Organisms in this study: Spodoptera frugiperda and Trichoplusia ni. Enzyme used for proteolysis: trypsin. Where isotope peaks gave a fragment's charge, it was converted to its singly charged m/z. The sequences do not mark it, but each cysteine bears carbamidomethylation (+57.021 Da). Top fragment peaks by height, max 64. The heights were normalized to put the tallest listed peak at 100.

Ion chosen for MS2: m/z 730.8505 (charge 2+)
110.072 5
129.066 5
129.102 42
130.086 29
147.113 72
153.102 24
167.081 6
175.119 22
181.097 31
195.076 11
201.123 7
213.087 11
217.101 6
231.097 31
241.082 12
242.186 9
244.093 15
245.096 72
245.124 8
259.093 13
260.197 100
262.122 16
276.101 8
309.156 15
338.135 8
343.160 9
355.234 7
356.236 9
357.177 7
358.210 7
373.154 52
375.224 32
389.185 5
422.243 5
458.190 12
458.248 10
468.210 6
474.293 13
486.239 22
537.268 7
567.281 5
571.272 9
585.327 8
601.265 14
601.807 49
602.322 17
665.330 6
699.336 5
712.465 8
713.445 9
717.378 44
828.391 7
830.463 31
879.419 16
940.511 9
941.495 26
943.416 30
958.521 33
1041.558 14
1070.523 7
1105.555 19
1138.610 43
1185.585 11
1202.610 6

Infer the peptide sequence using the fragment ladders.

Precursor m/z = 730.8505, charge = 2+, neutral mass = 1459.686 Da.

y series | from C-terminus | start H2O + H+ (19.018):
y1 147.113: +128.095 = K
y2 260.197: +113.084 = L/I
y3 375.224: +115.027 = D
y4 474.293: +99.069 = V
y6 717.378: +243.085 = possibly D + Q, or E + N, or G + W
y7 830.463: +113.085 = L/I
y8 958.521: +128.058 = Q
y9 1105.555: +147.034 = M(+15.99)
y10 1202.610: +97.055 = P
Difference between MH+ and the last y ion: 258.08 = a gap consistent with E + E

That gives <258.08>PM[+15.9949]QL<243.085>VDLK; these steps do not settle the rest. I and L are not distinguished.

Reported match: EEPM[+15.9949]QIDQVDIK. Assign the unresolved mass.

Gap 258.08 -> EE (258.085)
Gap 243.085 -> DQ (243.086)
Calculated mass 1459.686 Da; observed 1459.686 Da.

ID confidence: very high
Peak annotations: y(1)-H2O at 129.102 | y(1)-NH3 at 130.086 | y(1) at 147.113 | PM[+15.9949]-CO internal at 217.101 | a(2) at 231.097 | b(2)-H2O at 241.082 | y(2)-H2O at 242.186 | DQ internal at 244.093 | PM[+15.9949] internal at 245.096 | b(2) at 259.093 | y(2) at 260.197 | M[+15.9949]Q internal at 276.101 | b(3)-H2O at 338.135 | DQV internal at 343.160 | QID internal at 357.177 | PM[+15.9949]Q internal at 373.154 | y(3) at 375.224 | M[+15.9949]QI internal at 389.185 | DQVD internal at 458.190 | y(4) at 474.293 | PM[+15.9949]QI internal at 486.239 | y(5)-NH3 at 585.327 | PM[+15.9949]QID internal at 601.265 | y(10)²⁺ at 601.807 | y(6) at 717.378 | y(7) at 830.463 | y(8)-H2O at 940.511 | y(8)-NH3 at 941.495 | y(8) at 958.521 | y(9)-CH4SO at 1041.558 | y(9) at 1105.555 | y(10)-CH4SO at 1138.610 | y(10)-NH3 at 1185.585 | y(10) at 1202.610